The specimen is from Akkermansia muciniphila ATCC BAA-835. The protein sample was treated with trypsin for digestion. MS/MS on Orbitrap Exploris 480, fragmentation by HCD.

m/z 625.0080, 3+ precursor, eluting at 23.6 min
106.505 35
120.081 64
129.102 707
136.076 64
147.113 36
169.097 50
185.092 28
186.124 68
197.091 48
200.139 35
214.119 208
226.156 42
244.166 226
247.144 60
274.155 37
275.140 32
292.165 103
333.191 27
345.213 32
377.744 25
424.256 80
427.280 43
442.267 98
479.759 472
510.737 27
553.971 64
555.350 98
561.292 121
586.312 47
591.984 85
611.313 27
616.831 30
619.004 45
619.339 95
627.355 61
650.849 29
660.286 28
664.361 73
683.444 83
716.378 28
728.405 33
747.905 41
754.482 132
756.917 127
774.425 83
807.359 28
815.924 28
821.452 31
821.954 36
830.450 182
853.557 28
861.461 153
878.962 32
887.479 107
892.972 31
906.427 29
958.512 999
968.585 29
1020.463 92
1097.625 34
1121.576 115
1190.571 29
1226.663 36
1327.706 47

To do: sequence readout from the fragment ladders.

The precursor ion at m/z 625.0080 carries charge 3+, so its neutral mass is 1872.002 Da.

y series | from C-terminus | start H2O + H+ (19.018):
y1 147.113: +128.095 = K
y2 244.166: +97.053 = P
y3 345.213: +101.047 = T
y4 442.267: +97.054 = P
y5 555.350: +113.083 = L/I
y6 683.444: +128.094 = K
y7 754.482: +71.038 = A
y8 853.557: +99.075 = V
y9 968.585: +115.028 = D
y10 1097.625: +129.040 = E
y11 1226.663: +129.038 = E
y12 1327.706: +101.043 = T
Step from the final y ion to the whole peptide (MH+): 545.30 = a gap that this step does not resolve

From the N-terminus, the b series, with one proton (1.007) as its origin:
b2 214.119: +213.112 = maybe G + R, or N + V; order not shown
b? 1020.463: +806.344 = a gap that this step does not resolve
b? 1190.571: +170.108 = maybe A + V, or G + L/I; order not shown

Across the two ladders, b 214.119 to the complement of y 1327.706: 332.19 = a gap that this step does not resolve

What the steps support is [213.112 Da][332.19 Da]TEEDVAKLPTPK; they leave the rest open. Mass does not tell L from I, so L stands for either.

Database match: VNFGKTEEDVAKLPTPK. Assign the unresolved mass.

VN accounts for the 213.112 gap (calc. 213.111).
FGK accounts for the 332.19 gap (calc. 332.185).
Total: 1871.999 Da calculated, 1872.002 Da from the precursor.

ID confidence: 99%
Ion assignments:
ion	m/z
y1	147.113
y2	244.166
y3	345.213
y4	442.267
y5	555.350
y6	683.444
y7	754.482
y7²⁺	377.744
y8	853.557
y8²⁺	427.280
y9	968.585
y10	1097.625
y11	1226.663
y12	1327.706
y12²⁺	664.361
y13²⁺	728.405
y14²⁺	756.917
y15²⁺	830.450
y15³⁺	553.971
y16²⁺	887.479
y16³⁺	591.984
b2	214.119
b9	1020.463
b9²⁺	510.737
b11	1190.571
b13²⁺	716.378
y1-H2O	129.102
y2-H2O	226.156
y4-H2O	424.256
y14-H2O²⁺	747.905
y15-H2O²⁺	821.452
y16-NH3²⁺	878.962
b2-NH3	197.091
a2	186.124
a3	333.191
precursor-H2O³⁺	619.004
precursor-NH3³⁺	619.339
int(AK)	200.139
immonium F	120.081
y15-H2O²⁺ M+1	821.954
Further peaks fit a co-eluting peptide: KYPSFGNLAPR/2 at m/z 625.34, with b2 292.165, y6 627.355, y7 774.425, y8 861.461, y9 958.512, y10 1121.576